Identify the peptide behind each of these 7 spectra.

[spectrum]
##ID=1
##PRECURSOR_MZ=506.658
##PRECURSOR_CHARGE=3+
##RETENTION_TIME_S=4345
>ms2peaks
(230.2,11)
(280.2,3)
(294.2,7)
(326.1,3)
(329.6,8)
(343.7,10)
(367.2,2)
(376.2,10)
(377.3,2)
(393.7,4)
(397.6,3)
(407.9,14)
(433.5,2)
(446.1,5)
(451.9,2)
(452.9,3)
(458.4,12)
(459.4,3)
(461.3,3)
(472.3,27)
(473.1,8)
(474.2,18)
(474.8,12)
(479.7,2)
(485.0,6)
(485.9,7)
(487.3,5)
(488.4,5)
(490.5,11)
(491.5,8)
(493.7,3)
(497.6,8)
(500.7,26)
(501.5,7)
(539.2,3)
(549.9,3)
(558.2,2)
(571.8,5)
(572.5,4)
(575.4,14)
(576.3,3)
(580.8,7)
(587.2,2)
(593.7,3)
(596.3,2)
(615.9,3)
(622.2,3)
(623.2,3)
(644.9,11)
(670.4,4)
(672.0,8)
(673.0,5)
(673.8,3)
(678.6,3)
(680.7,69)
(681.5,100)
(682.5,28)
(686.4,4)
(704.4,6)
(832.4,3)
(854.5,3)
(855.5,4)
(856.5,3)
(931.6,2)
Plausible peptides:
1. (tmt)-K(tmt)VQEAQK(tmt) (0.99)
Modified residues: a TMT 6/10/11-plex tag on the N-terminus, a TMT 6/10/11-plex tag on K1 and a TMT 6/10/11-plex tag on K7; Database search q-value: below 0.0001
Peak annotations:
376.2  y1
575.4  y3
704.4  y4
832.4  y5
931.6  y6
472.3  b4^2+
571.8  b6^2+
343.7  b2^2+ or y4-H2O^2+
407.9  b3^2+ or y5-H2O^2+
500.7  p-H2O^3+
377.3  y1 isotope
576.3  y3 isotope

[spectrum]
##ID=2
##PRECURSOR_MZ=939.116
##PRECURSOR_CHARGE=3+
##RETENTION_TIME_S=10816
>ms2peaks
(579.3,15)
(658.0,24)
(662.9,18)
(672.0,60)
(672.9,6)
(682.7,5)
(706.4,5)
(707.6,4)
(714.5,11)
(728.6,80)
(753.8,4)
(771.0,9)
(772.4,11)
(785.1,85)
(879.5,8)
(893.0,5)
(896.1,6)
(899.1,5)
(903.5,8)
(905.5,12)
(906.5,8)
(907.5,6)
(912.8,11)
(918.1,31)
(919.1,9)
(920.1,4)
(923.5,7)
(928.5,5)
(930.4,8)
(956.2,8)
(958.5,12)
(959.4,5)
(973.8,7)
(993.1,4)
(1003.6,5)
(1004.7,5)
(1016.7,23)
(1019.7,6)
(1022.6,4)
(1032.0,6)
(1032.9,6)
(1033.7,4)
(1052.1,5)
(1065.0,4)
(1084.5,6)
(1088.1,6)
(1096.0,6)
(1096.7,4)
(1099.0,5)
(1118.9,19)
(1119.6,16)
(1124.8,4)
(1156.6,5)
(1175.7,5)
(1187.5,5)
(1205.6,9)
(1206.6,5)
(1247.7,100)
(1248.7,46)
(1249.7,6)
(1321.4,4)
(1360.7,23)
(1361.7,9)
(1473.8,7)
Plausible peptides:
1. (tmt)-ALENDADC(cam)SHLLPMNPNDGSLFR (0.99)
Modified residues: a TMT 6/10/11-plex tag on the N-terminus and carbamidomethylation on C8; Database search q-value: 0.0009; Protein match: Plastin 1 (Pls1, A0A0G2QC04); Position in protein: 135-157
Peak annotations:
579.3  y5
905.5  y8
1360.7  y12
1473.8  y13
1022.6  y18^2+
772.4  b5
958.5  b7
1205.6  b9
672.0  b10^2+
728.6  b11^2+
785.1  b12^2+
899.1  b14^2+
956.2  b15^2+
1118.9  b18^2+
1247.7  y11 or b21^2+
906.5  y8 isotope
959.4  b7 isotope
1206.6  b9 isotope
1361.7  y12 isotope

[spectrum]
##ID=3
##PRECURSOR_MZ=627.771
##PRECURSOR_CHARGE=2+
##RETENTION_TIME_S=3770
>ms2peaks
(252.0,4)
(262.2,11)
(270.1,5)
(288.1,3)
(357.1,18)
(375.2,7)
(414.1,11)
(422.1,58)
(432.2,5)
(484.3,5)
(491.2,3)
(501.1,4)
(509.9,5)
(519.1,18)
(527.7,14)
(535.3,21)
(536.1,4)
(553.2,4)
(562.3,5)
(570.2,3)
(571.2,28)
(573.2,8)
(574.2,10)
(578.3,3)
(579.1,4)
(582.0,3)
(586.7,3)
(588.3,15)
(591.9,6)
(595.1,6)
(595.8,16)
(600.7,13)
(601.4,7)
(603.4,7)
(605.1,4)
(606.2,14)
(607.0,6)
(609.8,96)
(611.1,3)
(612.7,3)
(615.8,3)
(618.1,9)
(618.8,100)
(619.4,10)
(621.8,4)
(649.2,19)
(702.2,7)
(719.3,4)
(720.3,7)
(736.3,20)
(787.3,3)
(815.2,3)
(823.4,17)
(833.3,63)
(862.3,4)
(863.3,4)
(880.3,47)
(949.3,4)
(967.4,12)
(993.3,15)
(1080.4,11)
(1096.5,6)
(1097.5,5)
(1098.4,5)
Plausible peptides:
1. (ac)-ASSSGSSNIC(cam)SR (0.99)
Modified residues: acetylation on the N-terminus and carbamidomethylation on C10; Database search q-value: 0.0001; Protein match: G protein-coupled receptor 39 (Gpr39, A0A8J8Y1V6); Position in protein: 2-13
Peak annotations:
262.2  y2
422.1  y3
535.3  y4
649.2  y5
736.3  y6
823.4  y7
880.3  y8
967.4  y9
484.3  y9^2+
527.7  y10^2+
571.2  y11^2+
288.1  b3
375.2  b4
432.2  b5
519.1  b6
606.2  b7
720.3  b8
833.3  b9
993.3  b10
1080.4  b11
719.3  y6-NH3
862.3  y8-H2O
949.3  y9-H2O
270.1  b3-H2O
357.1  b4-H2O
414.1  b5-H2O
501.1  b6-H2O
588.3  b7-H2O
702.2  b8-H2O
815.2  b9-H2O
491.2  a6
618.8  p-H2O^2+
536.1  y4 isotope
607.0  b7 isotope

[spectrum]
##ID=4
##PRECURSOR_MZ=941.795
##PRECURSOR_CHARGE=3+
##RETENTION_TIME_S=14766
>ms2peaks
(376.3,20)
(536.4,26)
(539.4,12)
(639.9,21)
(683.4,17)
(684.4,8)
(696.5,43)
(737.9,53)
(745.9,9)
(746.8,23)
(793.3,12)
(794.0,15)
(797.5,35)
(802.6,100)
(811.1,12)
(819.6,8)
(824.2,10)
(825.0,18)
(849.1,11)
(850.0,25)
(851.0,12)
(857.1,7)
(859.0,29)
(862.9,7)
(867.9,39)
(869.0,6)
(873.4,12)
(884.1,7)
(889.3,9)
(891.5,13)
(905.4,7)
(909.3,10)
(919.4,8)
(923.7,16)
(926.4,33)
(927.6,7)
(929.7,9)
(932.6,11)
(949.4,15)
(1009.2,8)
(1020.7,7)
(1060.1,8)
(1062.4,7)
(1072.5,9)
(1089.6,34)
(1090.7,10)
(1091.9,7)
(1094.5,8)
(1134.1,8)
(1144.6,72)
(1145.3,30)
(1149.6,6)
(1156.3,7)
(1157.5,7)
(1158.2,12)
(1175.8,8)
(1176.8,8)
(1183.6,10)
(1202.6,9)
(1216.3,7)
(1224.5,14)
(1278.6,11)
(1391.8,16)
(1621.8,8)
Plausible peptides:
1. (tmt)-YQQELEEEITELYENFC(cam)K(tmt) (0.99)
Modified residues: a TMT 6/10/11-plex tag on the N-terminus, carbamidomethylation on C17 and a TMT 6/10/11-plex tag on K18; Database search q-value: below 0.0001
Peak annotations:
376.3  y1
536.4  y2
683.4  y3
797.5  y4
926.4  y5
1089.6  y6
1202.6  y7
891.5  b5
1020.7  b6
1149.6  b7
1278.6  b8
639.9  b8^2+
1391.8  b9
696.5  b9^2+
746.8  b10^2+
1621.8  b11
867.9  b12^2+
949.4  b13^2+
1144.6  b16^2+
1224.5  b17^2+
1072.5  y6-NH3
873.4  b5-H2O
737.9  b10-H2O^2+
802.6  b11-H2O^2+
859.0  b12-H2O^2+
684.4  y3 isotope
1090.7  y6 isotope

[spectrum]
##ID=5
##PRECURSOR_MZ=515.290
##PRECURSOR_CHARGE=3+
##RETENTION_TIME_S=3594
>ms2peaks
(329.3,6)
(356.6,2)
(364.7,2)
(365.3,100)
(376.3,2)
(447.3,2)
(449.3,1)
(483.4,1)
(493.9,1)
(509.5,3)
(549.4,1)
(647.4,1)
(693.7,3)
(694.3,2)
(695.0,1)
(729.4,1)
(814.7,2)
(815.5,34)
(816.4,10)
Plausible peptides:
1. (tmt)-NRNDPAEAAK(tmt) (0.90)
Modified residues: a TMT 6/10/11-plex tag on the N-terminus and a TMT 6/10/11-plex tag on K10; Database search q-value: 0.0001; Protein match: Major vault protein (Mvp, Q62667); Position in protein: 551-560
Peak annotations:
376.3  y1
447.3  y2
647.4  y4
815.5  y6
729.4  b4
365.3  b4^2+
509.5  p-H2O^3+
816.4  y6 isotope

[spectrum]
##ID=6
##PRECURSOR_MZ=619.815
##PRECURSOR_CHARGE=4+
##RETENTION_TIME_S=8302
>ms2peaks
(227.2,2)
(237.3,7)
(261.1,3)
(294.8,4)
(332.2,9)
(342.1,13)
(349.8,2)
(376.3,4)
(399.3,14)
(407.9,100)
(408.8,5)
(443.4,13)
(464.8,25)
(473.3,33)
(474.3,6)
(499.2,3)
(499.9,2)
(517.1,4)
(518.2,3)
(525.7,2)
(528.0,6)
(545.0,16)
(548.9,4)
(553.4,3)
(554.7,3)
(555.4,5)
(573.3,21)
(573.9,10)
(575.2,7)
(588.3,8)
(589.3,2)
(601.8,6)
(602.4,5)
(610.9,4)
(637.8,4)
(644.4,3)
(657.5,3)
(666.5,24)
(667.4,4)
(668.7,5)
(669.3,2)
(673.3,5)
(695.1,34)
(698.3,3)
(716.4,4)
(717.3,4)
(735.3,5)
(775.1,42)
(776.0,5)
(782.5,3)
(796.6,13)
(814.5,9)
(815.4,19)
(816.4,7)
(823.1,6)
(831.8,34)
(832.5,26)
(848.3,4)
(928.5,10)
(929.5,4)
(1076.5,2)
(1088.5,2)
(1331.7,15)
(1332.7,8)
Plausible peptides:
1. (tmt)-EQGATVLC(cam)GGEPYAPEDPK(tmt) (0.99)
Modified residues: a TMT 6/10/11-plex tag on the N-terminus, carbamidomethylation on C8 and a TMT 6/10/11-plex tag on K19; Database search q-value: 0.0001; Protein match: 4-trimethylaminobutyraldehyde dehydrogenase (Aldh9a1, Q9JLJ3); Position in protein: 348-366
Peak annotations:
376.3  y1
473.3  y2
237.3  y2^2+
588.3  y3
294.8  y3^2+
814.5  y5
407.9  y5^2+
443.4  y6^2+
637.8  y9^2+
695.1  y11^2+
775.1  y12^2+
716.4  b5
815.4  b6
928.5  b7
464.8  b7^2+
1088.5  b8
545.0  b8^2+
601.8  b10^2+
796.6  b13^2+
698.3  b5-H2O
573.3  b9^2+ or y8^2+
666.5  y10^2+ or b11^2+
831.8  b14^2+ or y13^2+
1331.7  y10 or b11
474.3  y2 isotope
589.3  y3 isotope
816.4  b6 isotope
929.5  b7 isotope

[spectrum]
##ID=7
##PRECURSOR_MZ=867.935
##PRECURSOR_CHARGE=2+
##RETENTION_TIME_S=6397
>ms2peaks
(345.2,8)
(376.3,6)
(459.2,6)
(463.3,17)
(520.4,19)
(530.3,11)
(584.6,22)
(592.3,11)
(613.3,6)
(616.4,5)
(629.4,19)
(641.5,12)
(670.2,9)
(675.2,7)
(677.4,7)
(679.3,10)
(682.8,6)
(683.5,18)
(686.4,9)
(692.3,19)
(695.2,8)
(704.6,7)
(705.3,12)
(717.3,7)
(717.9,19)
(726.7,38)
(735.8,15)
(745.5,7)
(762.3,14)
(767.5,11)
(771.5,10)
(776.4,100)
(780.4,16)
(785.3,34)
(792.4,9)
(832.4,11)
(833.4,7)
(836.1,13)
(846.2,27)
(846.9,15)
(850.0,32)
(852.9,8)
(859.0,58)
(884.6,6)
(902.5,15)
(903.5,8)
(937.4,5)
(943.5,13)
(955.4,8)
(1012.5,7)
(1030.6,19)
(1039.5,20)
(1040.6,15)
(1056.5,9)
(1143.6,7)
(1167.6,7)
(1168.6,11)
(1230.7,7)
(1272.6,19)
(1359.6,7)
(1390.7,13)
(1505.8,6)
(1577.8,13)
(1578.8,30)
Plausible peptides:
1. (tmt)-DC(cam)SLSYTSESK(tmt) (0.99)
Modified residues: a TMT 6/10/11-plex tag on the N-terminus, carbamidomethylation on C2 and a TMT 6/10/11-plex tag on K11; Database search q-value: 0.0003; Protein match: Fibulin-1 (Fbln1, D3ZQ25); Position in protein: 49-59
Peak annotations:
376.3  y1
463.3  y2
679.3  y4
780.4  y5
943.5  y6
1030.6  y7
1230.7  y9
1390.7  y10
345.2  b1
592.3  b3
705.3  b4
792.4  b5
955.4  b6
1056.5  b7
1272.6  b9
1359.6  b10
1012.5  y7-H2O
937.4  b6-H2O
677.4  a4
859.0  p-H2O^2+

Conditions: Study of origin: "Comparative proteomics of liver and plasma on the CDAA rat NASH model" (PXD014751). Species of origin: Rattus norvegicus. Experimental condition: strain: Han Wistar (RjHan:WI); time: 12 weeks on diet; diet: CDAA and CSAA animals mixed in one TMT plex. Digestion enzyme: trypsin. Mass spectrometer: Orbitrap Fusion Lumos. Fragmentation method: CID. Low-resolution MS/MS; allow 0.5 m/z on fragment masses.